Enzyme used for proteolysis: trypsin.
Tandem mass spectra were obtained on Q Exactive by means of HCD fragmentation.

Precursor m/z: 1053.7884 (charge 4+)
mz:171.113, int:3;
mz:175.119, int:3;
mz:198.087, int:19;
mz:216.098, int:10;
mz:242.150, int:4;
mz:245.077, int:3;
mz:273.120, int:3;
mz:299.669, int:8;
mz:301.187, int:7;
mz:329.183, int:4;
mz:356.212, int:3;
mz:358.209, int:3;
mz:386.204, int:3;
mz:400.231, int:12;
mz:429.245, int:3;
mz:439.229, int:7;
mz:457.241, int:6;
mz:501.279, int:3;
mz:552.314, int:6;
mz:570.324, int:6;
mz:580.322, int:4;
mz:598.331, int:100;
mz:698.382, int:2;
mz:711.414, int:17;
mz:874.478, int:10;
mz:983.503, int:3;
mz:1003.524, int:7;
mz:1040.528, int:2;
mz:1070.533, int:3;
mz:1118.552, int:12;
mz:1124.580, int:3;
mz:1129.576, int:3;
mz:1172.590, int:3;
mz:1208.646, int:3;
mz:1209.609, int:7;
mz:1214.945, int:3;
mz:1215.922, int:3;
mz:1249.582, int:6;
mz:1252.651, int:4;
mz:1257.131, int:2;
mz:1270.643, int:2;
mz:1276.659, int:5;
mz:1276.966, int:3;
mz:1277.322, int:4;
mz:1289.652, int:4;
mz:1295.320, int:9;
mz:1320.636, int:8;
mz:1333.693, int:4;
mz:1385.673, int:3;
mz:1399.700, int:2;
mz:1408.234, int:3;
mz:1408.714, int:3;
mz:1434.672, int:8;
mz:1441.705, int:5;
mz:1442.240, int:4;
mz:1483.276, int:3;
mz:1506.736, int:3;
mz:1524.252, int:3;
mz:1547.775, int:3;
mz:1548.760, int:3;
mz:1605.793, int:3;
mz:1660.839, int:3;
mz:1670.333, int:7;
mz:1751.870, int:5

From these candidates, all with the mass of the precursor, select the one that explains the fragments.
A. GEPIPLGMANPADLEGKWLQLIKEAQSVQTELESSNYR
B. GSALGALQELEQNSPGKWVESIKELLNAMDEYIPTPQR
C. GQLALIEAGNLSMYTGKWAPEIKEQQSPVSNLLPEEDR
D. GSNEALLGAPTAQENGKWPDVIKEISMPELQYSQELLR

B. The matched b and y ions number 1 for A, 26 for B, 2 for C and 2 for D.

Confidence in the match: high, 99%
Peak identities: 175.119 [y(1)] | 400.231 [y(3)] | 501.279 [y(4)] | 598.331 [y(5)] | 299.669 [y(5)^2+] | 711.414 [y(6)] | 356.212 [y(6)^2+] | 874.478 [y(7)] | 1003.524 [y(8)] | 1118.552 [y(9)] | 1249.582 [y(10)] | 1320.636 [y(11)] | 1434.672 [y(12)] | 1660.839 [y(14)] | 1214.945 [y(31)^3+] | 1252.651 [y(32)^3+] | 1295.320 [y(34)^3+] | 216.098 [b(3)] | 329.183 [b(4)] | 386.204 [b(5)] | 457.241 [b(6)] | 570.324 [b(7)] | 698.382 [b(8)] | 983.503 [b(19)^2+] | 1276.659 [b(24)^2+] | 1070.533 [b(30)^3+] | 580.322 [y(5)-H2O] | 1442.240 [y(25)-H2O^2+] | 198.087 [b(3)-H2O] | 439.229 [b(6)-H2O] | 552.314 [b(7)-H2O] | 301.187 [a(4)] | 358.209 [a(5)] | 429.245 [a(6)] | 171.113 [int(LG)] | 242.150 [int(LQ)] | 245.077 [int(DE)]